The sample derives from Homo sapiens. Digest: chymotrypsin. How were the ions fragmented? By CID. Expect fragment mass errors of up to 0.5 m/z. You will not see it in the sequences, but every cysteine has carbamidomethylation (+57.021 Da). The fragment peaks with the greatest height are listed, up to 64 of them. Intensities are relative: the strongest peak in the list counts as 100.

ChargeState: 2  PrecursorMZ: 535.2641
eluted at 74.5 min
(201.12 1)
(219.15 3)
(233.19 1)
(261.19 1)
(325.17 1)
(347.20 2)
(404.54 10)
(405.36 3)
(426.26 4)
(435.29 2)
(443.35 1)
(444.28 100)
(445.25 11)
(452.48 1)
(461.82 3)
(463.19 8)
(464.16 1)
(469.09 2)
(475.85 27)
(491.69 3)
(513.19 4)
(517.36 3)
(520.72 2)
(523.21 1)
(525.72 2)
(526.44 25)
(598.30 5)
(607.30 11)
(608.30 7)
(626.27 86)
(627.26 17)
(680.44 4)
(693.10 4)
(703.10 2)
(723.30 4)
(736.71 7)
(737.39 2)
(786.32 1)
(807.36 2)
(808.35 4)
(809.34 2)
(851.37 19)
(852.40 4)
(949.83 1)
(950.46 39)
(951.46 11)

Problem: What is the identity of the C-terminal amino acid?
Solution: T = threonine.

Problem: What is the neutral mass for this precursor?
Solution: M = (m/z − 1.00728) × 2 = 1068.514 Da.

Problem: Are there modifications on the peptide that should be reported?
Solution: No.

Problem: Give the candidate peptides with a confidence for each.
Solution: ISDFYPGAVT - 0.99

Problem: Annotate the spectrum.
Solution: 444.28 -> y5 | 626.27 -> b5 | 950.46 -> b9 | 526.44 -> precursor-18^2+ | 851.37 -> b8 | 627.26 -> b5 isotope | 951.46 -> b9 isotope | 607.30 -> y6 | 463.19 -> b4 | 598.30 -> a5 | 852.40 -> b8 isotope | 723.30 -> b6 | 426.26 -> y5-18 | 219.15 -> y2 | 347.20 -> y4 | 464.16 -> b4 isotope